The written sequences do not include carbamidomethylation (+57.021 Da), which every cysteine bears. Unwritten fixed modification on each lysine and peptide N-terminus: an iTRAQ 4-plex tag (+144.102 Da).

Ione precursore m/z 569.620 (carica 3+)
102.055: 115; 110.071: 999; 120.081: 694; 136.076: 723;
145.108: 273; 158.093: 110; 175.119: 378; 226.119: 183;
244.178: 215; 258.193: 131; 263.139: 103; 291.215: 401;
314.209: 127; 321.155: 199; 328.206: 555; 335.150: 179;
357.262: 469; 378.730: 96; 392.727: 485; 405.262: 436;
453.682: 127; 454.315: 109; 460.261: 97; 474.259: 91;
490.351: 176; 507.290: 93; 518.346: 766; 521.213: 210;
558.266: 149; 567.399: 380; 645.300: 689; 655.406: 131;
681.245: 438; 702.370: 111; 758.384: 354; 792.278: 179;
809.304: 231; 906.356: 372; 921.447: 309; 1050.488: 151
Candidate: VIPLFSPQCGECR, confident, 99%
Mods: only the fixed ones; Monoisotopic mass: 1705.8402 Da; Explained intensity: 37%; Bonds covered: 10 of 12; Taxon: Mus musculus; Neutral mass: 1705.838 Da
Fragment assignments: 102.055 = immonium E | 120.081 = immonium F | 145.108 = tag ion | 158.093 = y1-NH3 | 175.119 = y1 | 244.178 = b1 | 335.150 = y2 | 357.262 = b2 | 453.682 = y7++ | 454.315 = b3 | 521.213 = y4 | 567.399 = b4 | 681.245 = y5 | 792.278 = y6-NH3 | 809.304 = y6 | 906.356 = y7

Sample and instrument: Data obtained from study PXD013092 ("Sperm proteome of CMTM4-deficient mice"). The sample analysed here came from Mus musculus. Recorded for this sample: material: sperm; itraq mix: Cmtm4 knockout and wild type. The protease here was trypsin. Measured on Q Exactive.